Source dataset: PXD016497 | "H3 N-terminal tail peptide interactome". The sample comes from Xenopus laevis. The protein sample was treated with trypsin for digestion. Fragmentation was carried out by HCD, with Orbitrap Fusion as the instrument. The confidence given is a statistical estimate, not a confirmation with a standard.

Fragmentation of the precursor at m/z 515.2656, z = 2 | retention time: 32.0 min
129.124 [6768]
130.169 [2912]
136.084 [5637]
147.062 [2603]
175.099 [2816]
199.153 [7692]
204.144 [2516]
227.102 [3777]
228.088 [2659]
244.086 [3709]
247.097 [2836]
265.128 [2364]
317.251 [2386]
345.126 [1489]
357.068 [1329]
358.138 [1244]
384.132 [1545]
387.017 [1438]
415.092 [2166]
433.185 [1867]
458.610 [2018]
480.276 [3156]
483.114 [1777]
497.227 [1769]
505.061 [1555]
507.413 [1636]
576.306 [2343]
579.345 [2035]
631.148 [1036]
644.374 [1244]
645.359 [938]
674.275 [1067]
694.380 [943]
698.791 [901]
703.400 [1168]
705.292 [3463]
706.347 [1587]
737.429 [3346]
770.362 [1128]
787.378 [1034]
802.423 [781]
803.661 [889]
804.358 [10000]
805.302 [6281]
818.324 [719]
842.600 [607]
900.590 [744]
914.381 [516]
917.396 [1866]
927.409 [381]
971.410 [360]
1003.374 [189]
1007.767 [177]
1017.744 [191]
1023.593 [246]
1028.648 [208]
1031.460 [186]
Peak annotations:
480.276,y4
579.345,y5 +V
737.429,y7 +GT
433.185,b4-18
265.128,a2
Candidate sequences: {"EYGTVYLGK": "90%"}
Molecular formula: C48H72N10O15 | Calculated monoisotopic mass: 1028.5179 Da | Residues whose order the peaks leave open: E1-Y2, G3-T4, Y6-K9